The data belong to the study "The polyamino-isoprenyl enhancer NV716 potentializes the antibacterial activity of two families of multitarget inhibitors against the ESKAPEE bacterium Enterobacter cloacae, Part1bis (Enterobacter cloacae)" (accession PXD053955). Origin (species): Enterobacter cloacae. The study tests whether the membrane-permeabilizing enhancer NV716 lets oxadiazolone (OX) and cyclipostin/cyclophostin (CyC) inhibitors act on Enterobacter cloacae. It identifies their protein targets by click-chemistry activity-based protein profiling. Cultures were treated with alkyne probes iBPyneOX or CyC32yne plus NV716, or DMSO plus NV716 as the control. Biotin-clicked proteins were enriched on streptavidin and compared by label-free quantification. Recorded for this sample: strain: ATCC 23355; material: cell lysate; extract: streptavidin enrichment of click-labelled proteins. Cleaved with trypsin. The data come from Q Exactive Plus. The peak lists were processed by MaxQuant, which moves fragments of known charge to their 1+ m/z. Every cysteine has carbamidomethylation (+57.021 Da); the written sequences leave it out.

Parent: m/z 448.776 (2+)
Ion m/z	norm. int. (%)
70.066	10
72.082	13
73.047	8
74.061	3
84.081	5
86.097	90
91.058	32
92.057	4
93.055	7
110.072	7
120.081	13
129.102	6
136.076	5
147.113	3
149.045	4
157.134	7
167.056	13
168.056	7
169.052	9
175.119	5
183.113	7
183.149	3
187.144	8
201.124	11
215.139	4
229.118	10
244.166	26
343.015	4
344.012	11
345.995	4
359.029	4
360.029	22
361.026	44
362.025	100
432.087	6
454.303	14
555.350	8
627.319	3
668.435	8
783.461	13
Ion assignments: 147.113 (y1), 244.166 (y2), 454.303 (y4), 555.350 (y5), 668.435 (y6), 783.461 (y7), 229.118 (b2), 129.102 (y1-18), 201.124 (a2), 70.066 (Imm-P), 74.061 (Imm-T), 84.081 (Imm-K-17), 86.097 (Imm-L/I)
Call: LDITPLPK
Reliability: high, 99%
Close rivals: none in contention
Modified residues: none
Matched intensity: 37%
Bond coverage: 6 of 7
Protein match: D-2-hydroxyglutarate dehydrogenase (HWQ14_18110, A0A7H8UI78)
Taxon: Enterobacter cloacae